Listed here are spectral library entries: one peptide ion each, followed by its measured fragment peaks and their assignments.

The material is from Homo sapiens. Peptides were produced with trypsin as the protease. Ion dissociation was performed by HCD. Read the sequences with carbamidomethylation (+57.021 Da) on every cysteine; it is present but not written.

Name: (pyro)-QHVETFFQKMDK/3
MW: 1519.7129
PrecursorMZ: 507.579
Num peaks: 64
110.072 7 imm H
120.081 100 imm F
129.103 25 y1-H2O
130.087 14 y1-NH3
136.076 8
147.113 17 y1
171.149 10
176.082 6
199.181 7
201.124 15 internal VE-CO
213.087 4
221.104 41 a2
221.128 6 internal TF-CO
229.119 11 internal VE
239.150 5
240.134 8
249.098 98 b2
249.121 3 internal TF
262.140 14 y2
276.135 8 internal FQ
320.172 8 a3
330.167 5 internal VET
348.167 31 b3
375.170 8 y3-H2O
393.181 21 y3
394.696 5
398.706 8 y6^2
453.236 4
472.240 6 y7^2
477.210 24 b4
486.199 5
501.574 4 prec-H2O^3
501.905 5 prec-NH3^3
502.236 5 prec-NH3^3 M+1
503.275 6
521.276 22 y4
522.765 11 y8^2
534.227 4
560.247 55 b5-H2O
578.261 40 b5
578.778 9
587.284 11 y9^2
610.978 3
614.296 4
622.806 6
631.323 10 y5-H2O
632.310 23 y5-NH3
636.820 12 y10^2
649.334 19 y5
650.313 8
679.318 7
697.331 6 a6
707.315 22 b6-H2O
725.326 8 b6
737.381 4
761.364 5
788.385 4
796.402 31 y6
799.401 5
801.904 6
898.443 4
915.967 5
943.472 9 y7
1044.517 7 y8
Certainty: high

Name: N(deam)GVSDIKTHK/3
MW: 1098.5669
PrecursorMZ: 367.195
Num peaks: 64
102.055 10
110.072 25 imm H
112.087 7
120.081 5
129.102 100 y1-H2O
130.086 18 y1-NH3
136.075 11
145.061 17 a2
147.113 24 y1
157.097 13
157.134 7
169.133 11
173.055 13 b2
175.119 36
183.149 10
201.123 4
203.066 5
215.647 9
221.113 8
226.119 54
234.988 10
235.639 13
239.114 7
244.128 8 a3
268.650 10
272.124 4 b3
276.630 7
287.663 9
298.164 14
302.363 8
304.162 14
304.700 14 y5-H2O^2
305.198 8
313.703 44 y5^2
317.506 9
318.203 30
333.842 4
342.177 5
371.219 4 y6^2
377.695 20
385.218 22 y3
405.728 35 y7-H2O^2
414.732 58 y7^2
425.263 14
427.230 4
431.727 13
441.219 20
445.240 4
464.265 11 y8^2
483.772 12 y9-H2O^2
492.222 4
492.778 28 y9^2
495.301 13 y4-H2O
498.266 11
513.313 23 y4
525.316 4
538.346 9
570.264 16
626.396 4 y5
635.399 43
683.347 11
700.369 8
754.383 14
828.455 16 y7
Certainty: high